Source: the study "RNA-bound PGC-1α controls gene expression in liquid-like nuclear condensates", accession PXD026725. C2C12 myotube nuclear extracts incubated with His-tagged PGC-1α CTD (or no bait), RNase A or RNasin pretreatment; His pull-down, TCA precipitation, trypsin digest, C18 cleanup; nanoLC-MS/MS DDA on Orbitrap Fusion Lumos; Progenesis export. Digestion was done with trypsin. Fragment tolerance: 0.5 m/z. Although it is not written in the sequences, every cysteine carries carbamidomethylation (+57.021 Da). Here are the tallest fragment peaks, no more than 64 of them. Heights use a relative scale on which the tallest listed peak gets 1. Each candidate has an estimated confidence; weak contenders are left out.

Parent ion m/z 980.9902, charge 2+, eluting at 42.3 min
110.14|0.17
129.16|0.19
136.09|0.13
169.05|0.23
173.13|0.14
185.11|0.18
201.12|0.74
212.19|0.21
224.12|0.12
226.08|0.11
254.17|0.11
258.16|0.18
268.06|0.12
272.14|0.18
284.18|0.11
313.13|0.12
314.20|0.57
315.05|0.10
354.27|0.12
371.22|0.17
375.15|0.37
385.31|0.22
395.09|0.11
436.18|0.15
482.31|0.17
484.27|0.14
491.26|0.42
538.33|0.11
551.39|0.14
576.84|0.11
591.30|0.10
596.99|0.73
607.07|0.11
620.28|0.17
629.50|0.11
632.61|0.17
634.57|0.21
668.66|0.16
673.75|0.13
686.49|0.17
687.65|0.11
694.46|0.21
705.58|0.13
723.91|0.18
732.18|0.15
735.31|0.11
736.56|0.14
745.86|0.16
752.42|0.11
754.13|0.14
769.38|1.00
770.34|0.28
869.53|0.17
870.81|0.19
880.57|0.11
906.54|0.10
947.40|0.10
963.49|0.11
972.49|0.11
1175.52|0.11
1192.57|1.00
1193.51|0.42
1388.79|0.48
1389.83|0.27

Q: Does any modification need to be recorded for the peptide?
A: The answer is no.

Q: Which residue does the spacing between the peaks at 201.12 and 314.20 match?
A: A residue mass of 113.08, that of leucine or isoleucine (L/I), matches the observed gap of 113.08.

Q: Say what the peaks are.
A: 375.15 [y3]; 1192.57 [y10]; 596.99 [y10^2+]; 1388.79 [y12]; 201.12 [b2]; 314.20 [b3]; 385.31 [b4]; 173.13 [a2]; 752.42 [y6-17 or b8-17]; 769.38 [y6 or b8]; 963.49 [b10-17 or y8-18]; 1175.52 [b12-17 or y10-17]; 110.14 [imm(H)]; 1193.51 [y10 13C]; 1389.83 [y12 13C]

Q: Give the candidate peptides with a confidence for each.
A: AELASTPVPNPDHQESLR (prob. 99%)

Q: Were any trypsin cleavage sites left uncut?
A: None.